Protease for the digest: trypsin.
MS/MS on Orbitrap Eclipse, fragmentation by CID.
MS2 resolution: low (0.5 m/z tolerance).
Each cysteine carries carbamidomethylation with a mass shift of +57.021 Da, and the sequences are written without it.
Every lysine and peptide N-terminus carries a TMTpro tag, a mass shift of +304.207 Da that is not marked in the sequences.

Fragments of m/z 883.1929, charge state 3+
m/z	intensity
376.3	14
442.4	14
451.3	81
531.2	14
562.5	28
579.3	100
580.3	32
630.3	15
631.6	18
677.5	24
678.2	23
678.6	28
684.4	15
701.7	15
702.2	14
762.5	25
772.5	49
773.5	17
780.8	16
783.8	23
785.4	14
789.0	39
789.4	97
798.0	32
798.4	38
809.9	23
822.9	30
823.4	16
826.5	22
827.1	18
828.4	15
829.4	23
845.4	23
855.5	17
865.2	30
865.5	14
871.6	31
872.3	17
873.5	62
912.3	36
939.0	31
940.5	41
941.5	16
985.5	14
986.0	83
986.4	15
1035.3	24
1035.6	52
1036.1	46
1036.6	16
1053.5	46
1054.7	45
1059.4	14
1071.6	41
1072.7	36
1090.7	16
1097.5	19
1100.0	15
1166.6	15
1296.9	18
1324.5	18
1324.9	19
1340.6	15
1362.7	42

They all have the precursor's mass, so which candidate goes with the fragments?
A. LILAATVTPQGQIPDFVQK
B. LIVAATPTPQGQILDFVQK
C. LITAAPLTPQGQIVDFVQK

The answer is B, LIVAATPTPQGQILDFVQK. Match counts for b and y ions: 8 for A, 16 for B and 7 for C.

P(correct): 0.99
Ion assignments:
y1 451.3
y2 579.3
y5 940.5
y6 1053.5
y7 1166.6
y11²⁺ 789.0
y14²⁺ 939.0
y17²⁺ 1059.4
b2 531.2
b3 630.3
b5 772.5
b6 873.5
b8 1071.6
b10 1296.9
b11²⁺ 677.5
b13²⁺ 798.4
b15²⁺ 912.3
b16²⁺ 986.0
b17²⁺ 1035.3
b6-H2O 855.5
y2 isotope 580.3
b5 isotope 773.5
y5 isotope 941.5